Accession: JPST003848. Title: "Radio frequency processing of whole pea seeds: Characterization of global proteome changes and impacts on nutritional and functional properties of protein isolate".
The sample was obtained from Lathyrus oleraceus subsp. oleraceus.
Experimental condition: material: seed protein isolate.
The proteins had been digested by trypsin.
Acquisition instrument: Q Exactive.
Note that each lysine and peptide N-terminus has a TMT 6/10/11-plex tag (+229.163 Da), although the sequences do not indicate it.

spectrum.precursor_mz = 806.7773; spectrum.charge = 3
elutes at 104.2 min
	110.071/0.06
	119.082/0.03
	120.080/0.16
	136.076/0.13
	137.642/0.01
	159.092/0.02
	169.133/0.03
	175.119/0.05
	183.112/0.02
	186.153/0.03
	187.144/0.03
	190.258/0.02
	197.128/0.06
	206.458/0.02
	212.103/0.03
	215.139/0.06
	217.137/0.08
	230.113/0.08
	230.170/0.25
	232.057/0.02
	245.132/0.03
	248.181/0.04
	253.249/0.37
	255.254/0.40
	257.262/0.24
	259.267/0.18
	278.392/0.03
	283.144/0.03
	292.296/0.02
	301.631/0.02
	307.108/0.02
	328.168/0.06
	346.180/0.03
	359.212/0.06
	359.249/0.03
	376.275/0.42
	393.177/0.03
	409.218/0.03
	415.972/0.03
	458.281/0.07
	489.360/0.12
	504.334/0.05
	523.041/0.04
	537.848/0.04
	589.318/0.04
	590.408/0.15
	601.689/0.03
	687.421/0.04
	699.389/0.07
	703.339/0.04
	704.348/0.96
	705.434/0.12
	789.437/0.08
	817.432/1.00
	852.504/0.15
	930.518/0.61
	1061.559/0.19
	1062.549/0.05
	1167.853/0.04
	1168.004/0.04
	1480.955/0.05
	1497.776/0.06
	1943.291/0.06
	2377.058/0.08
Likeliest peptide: EVMDLIMITQYFDTIK
Confidence: firm, 99%
Calculated monoisotopic mass: 2417.2992 Da
Intensity explained: 68%
Cleavages seen: 12 of 15
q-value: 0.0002
Organism: Pisum sativum
Observed mass: 2417.310 Da
Residues the ladder does not order: I8-Y11
Ion assignments: 817.43 = b5, 704.35 = b4, 930.52 = b6, 376.28 = y1, 230.17 = cleaved tag, 1061.56 = b7, 120.08 = imm(F), 590.41 = y3, 852.50 = y5, 136.08 = imm(Y), 705.43 = y4, 489.36 = y2, 789.44 = a5, 230.11 = internal-TQ, 217.14 = internal-IM-CO, 458.28 = b2, 359.21 = b1, 197.13 = internal-IT-H2O, 328.17 = internal-MIT-H2O, 215.14 = internal-IT, 687.42 = y4-H2O, 589.32 = b3, 359.25 = y1-NH3, 393.18 = internal-TQY, 212.10 = internal-TQ-H2O, 346.18 = internal-MIT, 245.13 = internal-IM, 187.14 = internal-IT-CO